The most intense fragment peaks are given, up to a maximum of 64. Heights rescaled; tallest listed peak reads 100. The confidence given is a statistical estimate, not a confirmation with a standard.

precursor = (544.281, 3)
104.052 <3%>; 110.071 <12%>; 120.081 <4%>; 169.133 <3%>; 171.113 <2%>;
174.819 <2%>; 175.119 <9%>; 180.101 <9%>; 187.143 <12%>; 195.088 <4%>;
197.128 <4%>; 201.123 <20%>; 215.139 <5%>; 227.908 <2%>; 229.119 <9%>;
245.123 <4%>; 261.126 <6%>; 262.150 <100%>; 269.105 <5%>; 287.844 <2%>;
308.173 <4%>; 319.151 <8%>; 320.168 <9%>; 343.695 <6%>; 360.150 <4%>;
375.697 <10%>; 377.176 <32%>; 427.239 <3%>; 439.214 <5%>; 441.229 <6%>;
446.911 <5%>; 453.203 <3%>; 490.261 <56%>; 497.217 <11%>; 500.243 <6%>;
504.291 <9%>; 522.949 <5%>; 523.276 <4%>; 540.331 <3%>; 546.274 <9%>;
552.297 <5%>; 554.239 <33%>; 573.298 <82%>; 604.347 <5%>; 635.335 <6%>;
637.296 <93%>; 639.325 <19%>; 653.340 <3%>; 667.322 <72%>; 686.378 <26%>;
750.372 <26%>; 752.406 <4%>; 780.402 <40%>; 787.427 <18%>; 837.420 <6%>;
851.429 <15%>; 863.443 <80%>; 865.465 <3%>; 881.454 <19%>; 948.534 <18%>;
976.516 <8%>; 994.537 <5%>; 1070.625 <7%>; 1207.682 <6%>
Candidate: DLMHGLITLM[+15.9949]LDSR 0.99
Modifications: oxidation on M10
Formula: C69H119N19O22S2
Share of listed intensity explained: 85%
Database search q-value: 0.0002
Precursor neutral mass: 1629.821 Da
Assigned peaks:
* 175.119 = y1
* 262.150 = y2
* 377.176 = y3
* 490.261 = y4
* 637.296 = y5
* 319.151 = y5²⁺
* 375.697 = y6²⁺
* 851.429 = y7
* 229.119 = b2
* 497.217 = b4
* 554.239 = b5
* 667.322 = b6
* 780.402 = b7
* 881.454 = b8
* 441.229 = b8²⁺
* 994.537 = b9
* 245.123 = y2-NH3
* 360.150 = y3-NH3
* 573.298 = y5-CH4SO
* 686.378 = y6-CH4SO
* 343.695 = y6-CH4SO²⁺
* 787.427 = y7-CH4SO
* 1070.625 = y10-CH4SO
* 1207.682 = y11-CH4SO
* 863.443 = b8-H2O
* 201.123 = a2
* 639.325 = a6
* 752.406 = a7
* 522.949 = prec-CH4SO³⁺
* 171.113 = internal GL
* 187.143 = internal IT-CO
* 195.088 = internal HG
* 197.128 = internal IT-H2O
* 215.139 = internal IT
* 261.126 = internal LM[+15.9949]
* 269.105 = internal MH
* 308.173 = internal HGL
* 439.214 = internal LMHG
* 104.052 = Imm-M
* 110.071 = Imm-H

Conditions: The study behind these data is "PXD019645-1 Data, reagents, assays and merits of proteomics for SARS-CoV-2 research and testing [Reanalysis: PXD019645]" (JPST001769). Cleaved with trypsin. Mass spectrometer: Orbitrap Fusion Lumos.